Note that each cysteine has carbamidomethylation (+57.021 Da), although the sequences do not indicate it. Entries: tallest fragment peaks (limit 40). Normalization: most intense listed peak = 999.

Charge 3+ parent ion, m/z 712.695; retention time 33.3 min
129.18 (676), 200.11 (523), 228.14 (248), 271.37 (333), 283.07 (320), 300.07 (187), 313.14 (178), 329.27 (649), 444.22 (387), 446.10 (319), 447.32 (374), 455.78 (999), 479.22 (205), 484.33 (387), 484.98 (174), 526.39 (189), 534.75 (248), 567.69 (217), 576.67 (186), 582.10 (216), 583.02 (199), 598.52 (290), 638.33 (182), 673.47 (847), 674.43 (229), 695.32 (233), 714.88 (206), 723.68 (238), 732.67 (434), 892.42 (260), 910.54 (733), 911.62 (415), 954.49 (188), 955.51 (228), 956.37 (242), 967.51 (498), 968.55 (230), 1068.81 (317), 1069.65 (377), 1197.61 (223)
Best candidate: KVTDTQPGQLTGPTNGPN[Deamidated]GPR
Est. probability: 95%
Theoretical neutral mass: 2135.0607 Da; Bond coverage: 7 of 20; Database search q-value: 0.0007; Measured neutral mass: 2135.063 Da; Stretches of unproven order: K1-V2, T3-Q6, P7-Q9, L10-T11, P13-N15, P17-R21
Interpreted peaks:
129.18 676 ?
200.11 523 a2
228.14 248 b2
271.37 333 y5(2+)
283.07 320 ?
300.07 187 y6(2+)
313.14 178 ?
329.27 649 y3 or b3
444.22 387 y4 or b4
446.10 319 ?
447.32 374 ?
455.78 999 y9(2+)
479.22 205 ?
484.33 387 y10(2+)
484.98 174 ?
526.39 189 ?
534.75 248 y11(2+) or b10(2+)
567.69 217 ?
576.67 186 b11-H2O(2+)
582.10 216 ?
583.02 199 ?
598.52 290 y6
638.33 182 ?
673.47 847 b6
674.43 229 b6 isotope
695.32 233 y7-NH3
714.88 206 ?
723.68 238 y15-H2O(2+)
732.67 434 y15(2+)
892.42 260 y9-H2O
910.54 733 y9
911.62 415 y9 isotope
954.49 188 ?
955.51 228 b9
956.37 242 ?
967.51 498 y10
968.55 230 y10 isotope
1068.81 317 b10 or y11
1069.65 377 ?
1197.61 223 ?

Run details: Origin (species): Methylorubrum extorquens PA1. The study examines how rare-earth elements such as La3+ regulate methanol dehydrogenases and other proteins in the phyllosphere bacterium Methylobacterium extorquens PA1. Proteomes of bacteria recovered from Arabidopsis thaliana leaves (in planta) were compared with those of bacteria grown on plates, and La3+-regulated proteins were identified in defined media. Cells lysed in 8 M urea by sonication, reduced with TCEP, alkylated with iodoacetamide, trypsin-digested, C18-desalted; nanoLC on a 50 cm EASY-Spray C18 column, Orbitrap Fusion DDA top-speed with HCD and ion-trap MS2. Experimental condition: strain: PA1; material: bacterial cells. Digest: trypsin. Fragment spectra were generated by HCD and measured on Orbitrap Fusion. Low-resolution MS/MS; allow 0.5 m/z on fragment masses.